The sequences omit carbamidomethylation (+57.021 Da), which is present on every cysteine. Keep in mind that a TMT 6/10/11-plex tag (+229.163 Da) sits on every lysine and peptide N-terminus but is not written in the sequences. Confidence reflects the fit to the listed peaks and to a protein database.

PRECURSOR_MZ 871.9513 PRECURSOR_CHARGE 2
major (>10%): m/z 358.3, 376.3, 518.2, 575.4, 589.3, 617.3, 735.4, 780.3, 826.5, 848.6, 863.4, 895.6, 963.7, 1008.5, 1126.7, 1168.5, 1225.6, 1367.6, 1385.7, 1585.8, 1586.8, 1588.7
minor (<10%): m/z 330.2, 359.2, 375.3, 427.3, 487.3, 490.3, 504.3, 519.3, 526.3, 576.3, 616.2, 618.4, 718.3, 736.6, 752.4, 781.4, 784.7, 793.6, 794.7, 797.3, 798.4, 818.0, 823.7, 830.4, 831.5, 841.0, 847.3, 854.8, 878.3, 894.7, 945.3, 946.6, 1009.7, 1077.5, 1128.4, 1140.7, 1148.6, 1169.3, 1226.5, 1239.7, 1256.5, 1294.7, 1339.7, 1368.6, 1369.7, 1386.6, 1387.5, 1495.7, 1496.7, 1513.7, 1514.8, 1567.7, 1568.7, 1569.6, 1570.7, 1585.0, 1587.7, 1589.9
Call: QCVYDLCAQK (very strong)
Molecular formula: C69[13C]8H125N17[15N]2O22S2 | Calculated monoisotopic mass: 1741.8897 Da | Precursor error: -1.0 ppm | Intensity explained: 66% | Cleavages seen: 9 of 9 | Protein's organism: Homo sapiens | Residues the ladder does not order: none
Annotation:
mz,ion
330.2,a1
358.3,b1
376.3,y1
487.3,y2-NH3
490.3,a2
504.3,y2
518.2,b2
519.3,b2 isotope
575.4,y3
576.3,y3 isotope
589.3,a3
617.3,b3
618.4,b3 isotope
735.4,y4
736.6,y4 isotope
752.4,a4
780.3,b4
781.4,b4 isotope
848.6,y5
895.6,b5
946.6,y6-NH3
1008.5,b6
1009.7,b6 isotope
1126.7,y7
1168.5,b7
1169.3,b7 isotope
1225.6,y8
1226.5,y8 isotope
1239.7,b8
1367.6,b9
1385.7,y9
1386.6,y9 isotope

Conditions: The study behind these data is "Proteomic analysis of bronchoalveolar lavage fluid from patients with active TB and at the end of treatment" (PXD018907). Material from Homo sapiens was analysed. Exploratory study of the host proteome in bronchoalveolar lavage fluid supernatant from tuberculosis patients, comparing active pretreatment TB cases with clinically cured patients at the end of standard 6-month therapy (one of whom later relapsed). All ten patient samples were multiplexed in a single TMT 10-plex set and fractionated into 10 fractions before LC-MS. Experimental condition: material: bronchoalveolar lavage fluid supernatant; mixed groups: active TB pretreatment and end of treatment in one TMT set; extract: albumin and IgG depleted, C18 StageTip fractionated peptides; fraction: fraction 5. Digestion was done with trypsin. Spectra were acquired by CID fragmentation; the instrument was Orbitrap Fusion Lumos. MS2 resolution: low (0.5 m/z tolerance).